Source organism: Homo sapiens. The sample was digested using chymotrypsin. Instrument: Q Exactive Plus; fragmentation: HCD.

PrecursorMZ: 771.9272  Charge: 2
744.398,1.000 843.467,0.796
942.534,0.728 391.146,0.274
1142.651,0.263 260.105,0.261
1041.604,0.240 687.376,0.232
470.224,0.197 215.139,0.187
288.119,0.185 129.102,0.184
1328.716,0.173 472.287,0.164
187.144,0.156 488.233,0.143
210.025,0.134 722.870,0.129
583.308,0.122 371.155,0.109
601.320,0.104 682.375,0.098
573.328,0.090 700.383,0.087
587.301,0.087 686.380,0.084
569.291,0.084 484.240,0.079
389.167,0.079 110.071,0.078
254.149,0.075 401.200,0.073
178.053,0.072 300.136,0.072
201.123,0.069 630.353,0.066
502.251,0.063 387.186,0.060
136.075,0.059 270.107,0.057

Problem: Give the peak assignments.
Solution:
y4: 472.287
y6: 630.353
y7: 687.376
y8: 744.398
y9: 843.467
y10: 942.534
y11: 1041.604
y12: 1142.651
y14: 1328.716
b2: 215.139
b4: 401.200
b5: 502.251
b6: 601.320
b7: 700.383
b3-18: 254.149
b5-18: 484.240
b6-18: 583.308
b7-18: 682.375
a2: 187.144
int. TV: 201.123
int. TGE-18: 270.107
int. TGE: 288.119
int. GETV: 387.186
int. TGET: 389.167

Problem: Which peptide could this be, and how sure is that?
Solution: ITGETVVVGGGTPSRL [very strong, 99%]

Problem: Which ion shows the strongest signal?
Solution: Ion: y8. m/z: 744.398. Corresponds to the last 8 residues (GGGTPSRL), charge 1+.

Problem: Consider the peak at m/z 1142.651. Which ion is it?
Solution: At m/z 1142.651 the ion is y12, which denotes the last 12 residues (TVVVGGGTPSRL), charge 1+.

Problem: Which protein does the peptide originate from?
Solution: Dehydrogenase/reductase SDR family member 4 (DHRS4, Q9BTZ2), residues 263 to 278.